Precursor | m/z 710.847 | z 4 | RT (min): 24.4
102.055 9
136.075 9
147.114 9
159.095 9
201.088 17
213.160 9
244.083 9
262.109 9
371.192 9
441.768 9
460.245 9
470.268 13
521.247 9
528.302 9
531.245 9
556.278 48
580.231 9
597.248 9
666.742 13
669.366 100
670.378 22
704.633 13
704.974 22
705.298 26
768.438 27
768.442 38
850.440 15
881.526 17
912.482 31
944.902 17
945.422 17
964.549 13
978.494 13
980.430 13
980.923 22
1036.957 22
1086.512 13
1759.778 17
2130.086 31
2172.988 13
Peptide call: RGDNLIVLAEC[Carbamidomethyl]WNNDGTPNKFNHR
Conf.: good, 90%
Other candidates: nothing close
Modified residues: carbamidomethylation on C11
Molecular formula: C121H186N40O38S
Explained intensity: 47%
Bond coverage: 7 of 23
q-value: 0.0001
Neutral mass: 2839.359 Da
Stretches of unproven order: R1-L5, C11-T17, P18-R24
Interpreted peaks:
912.48	y7
1759.78	y14
944.90	y15++
980.43	y16++
1036.96	y17++
1086.51	y18++
556.28	b5
669.37	b6
768.44	b7
881.53	b8
201.09	internal AE
213.16	internal IV
102.06	imm. E

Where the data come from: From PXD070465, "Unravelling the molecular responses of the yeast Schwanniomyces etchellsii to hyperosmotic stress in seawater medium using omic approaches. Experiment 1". Sample conditions: organism: Schwanniomyces etchellsii; strain: CECT 11406; material: yeast cells. The sample was digested using trypsin. The measurements were made on TripleTOF 6600+.